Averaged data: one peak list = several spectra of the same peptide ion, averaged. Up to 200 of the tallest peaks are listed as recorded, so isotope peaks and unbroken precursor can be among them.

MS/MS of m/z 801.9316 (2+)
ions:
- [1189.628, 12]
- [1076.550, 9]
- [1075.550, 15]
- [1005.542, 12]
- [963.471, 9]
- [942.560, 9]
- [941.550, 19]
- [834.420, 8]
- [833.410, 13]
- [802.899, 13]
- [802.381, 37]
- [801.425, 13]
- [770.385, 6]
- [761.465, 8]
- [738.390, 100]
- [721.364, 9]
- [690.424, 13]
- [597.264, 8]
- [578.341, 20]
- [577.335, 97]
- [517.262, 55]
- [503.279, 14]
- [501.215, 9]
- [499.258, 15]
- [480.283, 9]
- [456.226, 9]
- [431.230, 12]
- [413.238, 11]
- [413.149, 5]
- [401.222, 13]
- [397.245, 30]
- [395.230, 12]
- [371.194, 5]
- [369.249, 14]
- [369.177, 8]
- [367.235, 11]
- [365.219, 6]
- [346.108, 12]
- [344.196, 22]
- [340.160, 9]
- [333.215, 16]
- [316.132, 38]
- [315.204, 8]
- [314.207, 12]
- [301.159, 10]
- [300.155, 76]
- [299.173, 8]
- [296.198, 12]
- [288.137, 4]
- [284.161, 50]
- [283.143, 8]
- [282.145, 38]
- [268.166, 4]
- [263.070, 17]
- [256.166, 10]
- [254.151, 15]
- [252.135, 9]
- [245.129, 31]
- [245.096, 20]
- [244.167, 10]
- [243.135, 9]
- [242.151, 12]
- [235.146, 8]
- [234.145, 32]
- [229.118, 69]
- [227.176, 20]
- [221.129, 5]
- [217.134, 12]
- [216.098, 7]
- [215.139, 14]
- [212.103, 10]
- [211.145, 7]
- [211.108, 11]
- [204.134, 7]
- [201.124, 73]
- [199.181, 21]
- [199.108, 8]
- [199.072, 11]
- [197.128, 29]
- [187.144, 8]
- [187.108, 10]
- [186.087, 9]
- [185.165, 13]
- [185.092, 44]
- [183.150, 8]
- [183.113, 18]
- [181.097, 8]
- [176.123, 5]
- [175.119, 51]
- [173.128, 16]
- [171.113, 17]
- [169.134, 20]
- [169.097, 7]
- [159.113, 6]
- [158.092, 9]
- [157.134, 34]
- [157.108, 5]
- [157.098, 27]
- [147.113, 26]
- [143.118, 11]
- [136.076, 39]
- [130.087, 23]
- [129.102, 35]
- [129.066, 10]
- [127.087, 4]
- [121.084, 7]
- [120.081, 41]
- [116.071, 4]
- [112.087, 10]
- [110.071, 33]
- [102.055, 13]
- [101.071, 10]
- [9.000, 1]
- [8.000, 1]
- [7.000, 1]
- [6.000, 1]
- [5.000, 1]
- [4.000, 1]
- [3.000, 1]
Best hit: EVAIANPM[Oxidation]ALPFVSK - near certain
Mods: oxidation on M8
Formula: C73H119N17O21S
Matched intensity: 39%
Protein: Quinoprotein glucose dehydrogenase (gcd, P15877)
Protein positions: 602-616
Organism: Escherichia coli
Residues the ladder does not order: E1-V2, A5-N6, P7-M8
Peak assignments:
| m/z | ion |
|---|---|
| 102.055 | a1 |
| 120.081 | Imm-F |
| 121.084 | Imm-F iso1 |
| 129.102 | y1-H2O |
| 130.087 | y1-NH3 |
| 147.113 | y1 |
| 201.124 | a2 |
| 211.108 | b2-H2O |
| 229.118 | b2 |
| 234.145 | y2 |
| 235.146 | y2 iso1 |
| 256.166 | int. AIA |
| 282.145 | b3-H2O |
| 283.143 | int. ANP |
| 299.173 | int. IAN |
| 300.155 | b3 |
| 301.159 | b3 iso1 |
| 315.204 | y3-H2O |
| 316.132 | int. PM[Oxidation]A |
| 333.215 | y3 |
| 344.196 | int. PFV |
| 395.230 | b4-H2O |
| 413.238 | b4 |
| 431.230 | int. PFVS |
| 480.283 | y4 |
| 503.279 | y9++ |
| 577.335 | y5 |
| 578.341 | y5 iso1 |
| 690.424 | y6 |
| 761.465 | y7 |
| 941.550 | y9-CH4SO |
| 942.560 | y9-CH4SO iso1 |
| 1005.542 | y9 |

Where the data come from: The analysed material came from Escherichia coli. Method used for fragmentation: HCD.